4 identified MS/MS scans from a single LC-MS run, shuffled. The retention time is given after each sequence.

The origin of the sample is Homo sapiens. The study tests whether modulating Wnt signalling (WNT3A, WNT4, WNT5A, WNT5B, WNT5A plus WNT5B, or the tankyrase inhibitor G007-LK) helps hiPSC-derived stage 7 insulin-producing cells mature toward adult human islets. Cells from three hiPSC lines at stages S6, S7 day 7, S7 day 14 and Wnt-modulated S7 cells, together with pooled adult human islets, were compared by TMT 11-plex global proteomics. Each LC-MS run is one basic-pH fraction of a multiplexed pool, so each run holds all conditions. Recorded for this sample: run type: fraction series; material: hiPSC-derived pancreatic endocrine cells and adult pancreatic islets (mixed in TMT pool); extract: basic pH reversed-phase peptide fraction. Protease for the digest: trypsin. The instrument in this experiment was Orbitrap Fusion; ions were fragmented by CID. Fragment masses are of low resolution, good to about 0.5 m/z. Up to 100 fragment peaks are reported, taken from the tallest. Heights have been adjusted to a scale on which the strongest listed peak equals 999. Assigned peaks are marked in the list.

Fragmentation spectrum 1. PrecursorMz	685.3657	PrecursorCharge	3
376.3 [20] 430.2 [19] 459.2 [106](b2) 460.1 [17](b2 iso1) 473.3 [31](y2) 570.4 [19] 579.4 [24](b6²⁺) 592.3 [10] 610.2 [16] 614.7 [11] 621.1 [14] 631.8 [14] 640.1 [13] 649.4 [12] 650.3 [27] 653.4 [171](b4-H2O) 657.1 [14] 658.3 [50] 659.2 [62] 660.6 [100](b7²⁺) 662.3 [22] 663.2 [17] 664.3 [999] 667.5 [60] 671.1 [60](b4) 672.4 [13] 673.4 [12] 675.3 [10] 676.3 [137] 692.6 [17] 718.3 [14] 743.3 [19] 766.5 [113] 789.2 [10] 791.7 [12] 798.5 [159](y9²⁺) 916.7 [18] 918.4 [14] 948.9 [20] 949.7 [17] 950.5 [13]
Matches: {"(tmt)-NDPDK(tmt)EYNM(ox)PK(tmt)": 0.99}
tR = 24.2 min

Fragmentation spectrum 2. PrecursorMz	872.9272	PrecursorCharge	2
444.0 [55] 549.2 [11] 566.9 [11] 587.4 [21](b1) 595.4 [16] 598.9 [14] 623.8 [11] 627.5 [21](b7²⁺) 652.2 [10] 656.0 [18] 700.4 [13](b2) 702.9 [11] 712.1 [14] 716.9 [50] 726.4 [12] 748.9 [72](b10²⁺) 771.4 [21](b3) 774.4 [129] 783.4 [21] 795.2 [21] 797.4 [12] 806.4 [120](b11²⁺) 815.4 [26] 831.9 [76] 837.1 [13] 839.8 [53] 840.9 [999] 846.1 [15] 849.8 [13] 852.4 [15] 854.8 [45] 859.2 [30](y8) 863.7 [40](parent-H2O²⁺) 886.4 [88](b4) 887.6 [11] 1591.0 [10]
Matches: {"(tmt)-K(tmt)LADM(ox)YGGGEDD": 0.99}
tR = 30.8 min

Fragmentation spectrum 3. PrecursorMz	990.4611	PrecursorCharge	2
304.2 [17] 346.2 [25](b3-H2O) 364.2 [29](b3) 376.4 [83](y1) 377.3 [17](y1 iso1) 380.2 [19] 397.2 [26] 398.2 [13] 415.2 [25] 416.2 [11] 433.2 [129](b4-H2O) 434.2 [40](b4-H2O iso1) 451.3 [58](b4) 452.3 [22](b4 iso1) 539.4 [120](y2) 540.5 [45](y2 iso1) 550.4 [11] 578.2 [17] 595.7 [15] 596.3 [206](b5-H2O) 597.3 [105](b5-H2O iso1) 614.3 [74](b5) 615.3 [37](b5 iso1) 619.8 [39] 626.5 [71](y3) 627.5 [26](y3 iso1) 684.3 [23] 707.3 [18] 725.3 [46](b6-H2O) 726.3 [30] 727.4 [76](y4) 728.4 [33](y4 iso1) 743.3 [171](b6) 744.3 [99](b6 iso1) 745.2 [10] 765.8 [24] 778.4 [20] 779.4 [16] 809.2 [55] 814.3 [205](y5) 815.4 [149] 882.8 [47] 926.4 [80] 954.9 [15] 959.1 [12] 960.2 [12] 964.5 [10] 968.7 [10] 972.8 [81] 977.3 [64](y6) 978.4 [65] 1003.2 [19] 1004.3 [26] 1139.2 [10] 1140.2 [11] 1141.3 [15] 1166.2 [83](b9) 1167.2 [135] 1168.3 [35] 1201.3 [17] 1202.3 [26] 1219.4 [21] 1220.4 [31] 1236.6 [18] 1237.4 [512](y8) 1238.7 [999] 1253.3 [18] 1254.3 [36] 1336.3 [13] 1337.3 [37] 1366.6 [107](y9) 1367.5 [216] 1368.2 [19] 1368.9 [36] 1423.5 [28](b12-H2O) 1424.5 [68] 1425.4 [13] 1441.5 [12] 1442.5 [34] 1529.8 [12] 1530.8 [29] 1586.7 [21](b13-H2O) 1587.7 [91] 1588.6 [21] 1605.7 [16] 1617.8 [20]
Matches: {"(ac)-SSFSYEPYYSTSYK(tmt)": 0.99}
tR = 102.8 min

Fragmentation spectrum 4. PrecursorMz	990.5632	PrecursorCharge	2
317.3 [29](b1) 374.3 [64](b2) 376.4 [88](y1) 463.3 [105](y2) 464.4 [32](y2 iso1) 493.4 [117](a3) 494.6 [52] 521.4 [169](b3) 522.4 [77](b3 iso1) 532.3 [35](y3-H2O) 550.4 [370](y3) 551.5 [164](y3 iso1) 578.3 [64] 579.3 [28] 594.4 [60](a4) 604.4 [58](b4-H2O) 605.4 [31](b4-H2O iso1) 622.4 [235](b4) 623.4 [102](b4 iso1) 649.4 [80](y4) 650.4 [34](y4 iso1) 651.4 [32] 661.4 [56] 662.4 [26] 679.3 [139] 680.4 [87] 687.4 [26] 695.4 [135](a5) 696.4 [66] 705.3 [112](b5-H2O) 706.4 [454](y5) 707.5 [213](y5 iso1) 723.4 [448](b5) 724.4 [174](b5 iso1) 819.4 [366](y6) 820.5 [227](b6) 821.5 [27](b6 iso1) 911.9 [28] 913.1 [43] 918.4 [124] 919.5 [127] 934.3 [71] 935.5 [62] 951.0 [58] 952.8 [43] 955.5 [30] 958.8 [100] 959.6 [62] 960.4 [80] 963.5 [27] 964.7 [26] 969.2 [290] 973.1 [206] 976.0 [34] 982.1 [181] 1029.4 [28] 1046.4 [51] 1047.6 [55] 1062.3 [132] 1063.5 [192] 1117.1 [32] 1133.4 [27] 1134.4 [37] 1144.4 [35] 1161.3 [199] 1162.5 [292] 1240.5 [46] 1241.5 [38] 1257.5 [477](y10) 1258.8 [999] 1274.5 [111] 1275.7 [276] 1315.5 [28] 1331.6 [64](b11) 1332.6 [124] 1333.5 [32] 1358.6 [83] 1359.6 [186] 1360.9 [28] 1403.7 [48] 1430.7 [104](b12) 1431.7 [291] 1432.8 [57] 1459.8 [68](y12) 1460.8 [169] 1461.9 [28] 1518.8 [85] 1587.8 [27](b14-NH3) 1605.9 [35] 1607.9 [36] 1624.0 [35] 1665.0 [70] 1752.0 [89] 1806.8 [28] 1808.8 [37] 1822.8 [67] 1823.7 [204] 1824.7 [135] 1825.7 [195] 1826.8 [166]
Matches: {"(tmt)-SGFTTPNQVLGVSSK(tmt)": 0.99}
tR = 101.9 min